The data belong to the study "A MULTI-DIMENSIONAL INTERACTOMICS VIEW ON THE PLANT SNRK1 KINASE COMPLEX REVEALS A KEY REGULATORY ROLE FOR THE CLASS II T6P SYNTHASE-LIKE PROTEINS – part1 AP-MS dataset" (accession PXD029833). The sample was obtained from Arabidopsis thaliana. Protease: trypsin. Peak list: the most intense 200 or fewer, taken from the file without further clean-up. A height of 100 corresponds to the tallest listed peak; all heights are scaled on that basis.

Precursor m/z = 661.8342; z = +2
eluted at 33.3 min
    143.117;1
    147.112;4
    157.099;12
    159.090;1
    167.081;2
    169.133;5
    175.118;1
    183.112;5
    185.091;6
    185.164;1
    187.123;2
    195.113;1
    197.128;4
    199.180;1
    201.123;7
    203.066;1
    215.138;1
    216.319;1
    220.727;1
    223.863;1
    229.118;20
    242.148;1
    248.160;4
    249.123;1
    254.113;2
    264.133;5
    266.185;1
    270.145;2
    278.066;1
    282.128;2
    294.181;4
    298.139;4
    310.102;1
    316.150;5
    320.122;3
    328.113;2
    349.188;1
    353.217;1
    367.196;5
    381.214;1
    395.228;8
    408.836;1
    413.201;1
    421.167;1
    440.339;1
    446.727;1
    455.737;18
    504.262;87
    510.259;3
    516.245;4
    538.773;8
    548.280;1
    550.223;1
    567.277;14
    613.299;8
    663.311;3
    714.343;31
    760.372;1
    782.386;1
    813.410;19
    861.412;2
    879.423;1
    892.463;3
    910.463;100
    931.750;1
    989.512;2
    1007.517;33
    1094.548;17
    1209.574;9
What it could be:
* LDSPPVFGDFTK, secure, 99%
Modifications: none
Chemical formula: C62H91N13O19
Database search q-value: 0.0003
Protein match: Gb|AAC02775.1 (At5g24640, Q9FLU0)
Taxon: Arabidopsis thaliana
Annotated peaks: 147.112 = y_1, 157.099 = internal SP-28, 167.081 = internal SP-18, 169.133 = internal PV-28, 185.091 = internal SP, 195.113 = internal PP, 197.128 = internal PV, 201.123 = a_2, 203.066 = internal DS, 229.118 = b_2, 248.160 = y_2, 249.123 = internal FT, 294.181 = internal PPV, 298.139 = b_3-18, 316.150 = b_3, 320.122 = internal FGD, 381.214 = internal SPPV, 395.228 = y_3, 413.201 = b_4, 446.727 = y_8-18^2, 455.737 = y_8^2, 504.262 = y_9^2, 510.259 = b_5, 516.245 = internal PVFGD, 538.773 = y_10-18^2, 567.277 = y_5, 613.299 = internal PPVFGD, 663.311 = internal PVFGDF, 714.343 = y_6, 813.410 = b_8, 892.463 = y_8-18, 910.463 = y_8, 989.512 = y_9-18, 1007.517 = y_9, 1094.548 = y_10, 1209.574 = y_11